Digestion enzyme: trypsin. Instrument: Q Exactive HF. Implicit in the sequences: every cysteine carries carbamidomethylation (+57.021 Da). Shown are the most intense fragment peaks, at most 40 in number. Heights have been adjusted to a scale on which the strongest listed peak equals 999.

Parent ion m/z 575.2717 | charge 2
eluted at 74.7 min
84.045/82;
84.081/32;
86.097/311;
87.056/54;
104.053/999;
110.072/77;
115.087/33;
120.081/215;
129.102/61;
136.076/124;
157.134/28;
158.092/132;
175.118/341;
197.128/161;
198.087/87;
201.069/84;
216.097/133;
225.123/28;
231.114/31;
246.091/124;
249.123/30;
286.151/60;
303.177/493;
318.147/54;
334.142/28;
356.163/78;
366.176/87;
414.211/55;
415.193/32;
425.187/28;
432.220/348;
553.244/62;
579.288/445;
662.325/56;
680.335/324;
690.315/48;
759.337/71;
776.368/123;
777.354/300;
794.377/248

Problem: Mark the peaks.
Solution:
y1: 175.118
y3: 303.177
y4: 432.220
y5: 579.288
y6: 680.335
y7: 794.377
b2: 225.123
b3: 356.163
y1-17: 158.092
y3-17: 286.151
y4-18: 414.211
y4-17: 415.193
y6-18: 662.325
y7-18: 776.368
y7-17: 777.354
b5-18: 553.244
a1: 84.045
a2: 197.128
NT-18 internal: 198.087
NT internal: 216.097
TF-18 internal: 231.114
MN internal: 246.091
TF internal: 249.123
FEG internal: 334.142
immonium L/I: 86.097
immonium N: 87.056
immonium M: 104.053
immonium F: 120.081

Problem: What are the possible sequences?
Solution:
- (pyro)-QLMNTFEGAR | 99%